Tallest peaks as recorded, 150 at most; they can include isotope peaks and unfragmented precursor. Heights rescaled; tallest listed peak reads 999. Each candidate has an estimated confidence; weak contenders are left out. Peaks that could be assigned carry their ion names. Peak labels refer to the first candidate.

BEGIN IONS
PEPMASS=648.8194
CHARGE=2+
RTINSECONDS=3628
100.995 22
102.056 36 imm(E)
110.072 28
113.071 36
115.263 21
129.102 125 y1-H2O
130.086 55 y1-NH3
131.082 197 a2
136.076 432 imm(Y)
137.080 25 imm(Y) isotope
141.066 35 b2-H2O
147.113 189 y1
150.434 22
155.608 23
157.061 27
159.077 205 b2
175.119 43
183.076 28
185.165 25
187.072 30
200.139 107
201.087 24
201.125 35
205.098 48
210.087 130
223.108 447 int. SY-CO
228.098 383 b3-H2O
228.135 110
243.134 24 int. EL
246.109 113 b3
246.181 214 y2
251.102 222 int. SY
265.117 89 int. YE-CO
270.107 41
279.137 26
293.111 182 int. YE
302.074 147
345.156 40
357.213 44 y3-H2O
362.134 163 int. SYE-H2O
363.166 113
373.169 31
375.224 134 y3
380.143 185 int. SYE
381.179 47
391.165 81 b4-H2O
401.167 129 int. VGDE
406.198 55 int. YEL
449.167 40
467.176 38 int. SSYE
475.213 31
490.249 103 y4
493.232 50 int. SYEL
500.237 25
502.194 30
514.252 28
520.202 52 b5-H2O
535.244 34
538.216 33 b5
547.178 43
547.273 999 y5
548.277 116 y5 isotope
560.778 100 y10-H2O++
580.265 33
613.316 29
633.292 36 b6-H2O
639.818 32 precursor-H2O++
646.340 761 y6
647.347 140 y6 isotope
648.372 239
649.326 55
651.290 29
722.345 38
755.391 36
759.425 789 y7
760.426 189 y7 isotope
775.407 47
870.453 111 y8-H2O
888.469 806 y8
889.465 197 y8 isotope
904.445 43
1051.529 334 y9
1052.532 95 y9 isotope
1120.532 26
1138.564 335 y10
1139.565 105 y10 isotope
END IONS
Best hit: ASSYELVGDEVK (99%)
Modified residues: none; Mass error: -0.2 ppm; Intensity explained: 82%; Cleavages seen: 10 of 11; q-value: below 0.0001; Protein match: Reductase (BSQ49_09130, A0A3S6QQG4); Position in protein: 210-221; Observed mass: 1295.624 Da; Order not shown by the fragments: A1-S2

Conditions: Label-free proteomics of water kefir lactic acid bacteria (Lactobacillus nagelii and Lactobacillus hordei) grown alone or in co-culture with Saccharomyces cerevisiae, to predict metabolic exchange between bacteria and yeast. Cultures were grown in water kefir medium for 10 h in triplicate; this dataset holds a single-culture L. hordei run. Cultures TCA-precipitated, acetone washed, urea lysis with glass-bead disruption, DTT reduction, chloroacetamide alkylation, trypsin digestion, C18 desalting; nanoLC C18 120 min gradient on Q Exactive HF, data-dependent HCD, label-free. Cleavage enzyme: trypsin. Instrument: Q Exactive HF; fragmentation: HCD.